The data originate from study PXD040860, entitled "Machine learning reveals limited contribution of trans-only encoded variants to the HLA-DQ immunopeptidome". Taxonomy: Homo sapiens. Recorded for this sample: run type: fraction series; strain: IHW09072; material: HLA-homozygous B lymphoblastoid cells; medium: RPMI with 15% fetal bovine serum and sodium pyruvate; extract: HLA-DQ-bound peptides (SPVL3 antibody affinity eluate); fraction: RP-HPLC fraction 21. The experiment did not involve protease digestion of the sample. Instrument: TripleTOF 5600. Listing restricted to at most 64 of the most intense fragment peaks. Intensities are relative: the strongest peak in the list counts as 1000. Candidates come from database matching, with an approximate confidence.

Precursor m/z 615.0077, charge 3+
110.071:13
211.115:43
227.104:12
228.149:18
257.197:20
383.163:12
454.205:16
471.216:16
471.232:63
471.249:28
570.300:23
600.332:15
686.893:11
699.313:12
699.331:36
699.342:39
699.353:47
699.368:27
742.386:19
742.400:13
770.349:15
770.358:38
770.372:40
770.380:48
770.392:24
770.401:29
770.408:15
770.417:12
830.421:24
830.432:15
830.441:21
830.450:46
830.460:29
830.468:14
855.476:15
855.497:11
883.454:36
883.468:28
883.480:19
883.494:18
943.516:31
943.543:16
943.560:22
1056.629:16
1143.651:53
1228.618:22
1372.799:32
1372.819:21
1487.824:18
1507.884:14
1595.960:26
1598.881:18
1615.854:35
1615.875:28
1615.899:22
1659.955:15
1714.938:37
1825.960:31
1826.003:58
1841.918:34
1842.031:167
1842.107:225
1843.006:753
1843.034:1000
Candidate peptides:
  ARQDVEALLSRTVRTQ 90%
Formula: C76H135N27O26 | Calculated mass: 1842.0072 Da | Source protein: Integral membrane protein 2A (ITM2A, O43736) | Location: 17-32 | Organism: Homo sapiens | Observed mass: 1842.001 Da | Residues whose order the peaks leave open: A1-R2, L9-Q16
What each peak is: 1372.799 [y12] | 686.893 [y12^2] | 1487.824 [y13] | 1615.875 [y14] | 228.149 [b2] | 471.232 [b4] | 570.300 [b5] | 699.342 [b6] | 770.380 [b7] | 883.468 [b8] | 830.450 [y7-17] | 943.543 [y8-17] | 1056.629 [y9-17] | 211.115 [b2-17] | 454.205 [b4-17] | 742.386 [a7] | 1843.006 [precursor]